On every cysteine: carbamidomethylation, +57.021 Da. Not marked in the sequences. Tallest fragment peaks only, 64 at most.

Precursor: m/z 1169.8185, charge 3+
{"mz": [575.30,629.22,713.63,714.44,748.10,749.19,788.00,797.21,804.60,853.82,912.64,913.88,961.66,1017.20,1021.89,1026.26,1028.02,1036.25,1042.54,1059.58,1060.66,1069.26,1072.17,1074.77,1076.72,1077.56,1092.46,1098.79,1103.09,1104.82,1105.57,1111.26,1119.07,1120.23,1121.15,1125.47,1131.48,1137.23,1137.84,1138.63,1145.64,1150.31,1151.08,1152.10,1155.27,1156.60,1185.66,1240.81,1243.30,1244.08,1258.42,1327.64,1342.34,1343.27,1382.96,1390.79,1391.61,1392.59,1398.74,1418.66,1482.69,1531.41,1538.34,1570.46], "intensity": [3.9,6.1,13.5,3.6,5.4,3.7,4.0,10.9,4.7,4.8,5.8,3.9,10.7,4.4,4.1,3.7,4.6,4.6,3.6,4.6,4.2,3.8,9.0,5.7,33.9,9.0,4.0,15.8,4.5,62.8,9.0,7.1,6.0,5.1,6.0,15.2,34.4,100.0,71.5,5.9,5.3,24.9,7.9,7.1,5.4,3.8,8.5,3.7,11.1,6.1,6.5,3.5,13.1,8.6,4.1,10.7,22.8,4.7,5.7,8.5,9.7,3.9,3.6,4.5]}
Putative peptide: S[+79.9663]TEESLS[+79.9663]EDAFTESELS[+79.9663]PIREELLSSEPR
Certainty: uncertain, 45%
Other possibilities: STEES[+79.9663]LS[+79.9663]EDAFTESELS[+79.9663]PIREELLSSEPR - outside chance, 25%; ST[+79.9663]EESLS[+79.9663]EDAFTESELS[+79.9663]PIREELLSSEPR - outside chance, 20%
Source protein: Oxidation resistance protein 1 (Oxr1, Q4KMM3) | Location: 330-358 | Protein's organism: Mus musculus
Fragment matches, assuming the first:
575.30,y5
629.22,b6-98
713.63,y12^2+
748.10,y13-98^2+
797.21,y13^2+
804.60,y14-98^2+
961.66,y16^2+
1026.26,y17^2+
1059.58,y9
1076.72,y18^2+
1111.26,b10-98
1137.23,parent-98^3+
1150.31,y19^2+
1185.66,y20^2+
1240.81,b21-98^2+
1243.30,y21^2+
1258.42,b11-98
1342.34,y23-98^2+
1398.74,y24-98^2+

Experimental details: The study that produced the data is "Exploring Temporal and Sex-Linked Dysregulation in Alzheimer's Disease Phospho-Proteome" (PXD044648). The sample was taken from Mus musculus. Conditions of this sample: material: hippocampus; time: 9 months of age; extract: TiO2-enriched phosphopeptides. Proteins were cut into peptides with trypsin. The instrument in this experiment was LTQ Orbitrap Elite; ions were fragmented by CID. MS2 resolution: low (0.5 m/z tolerance).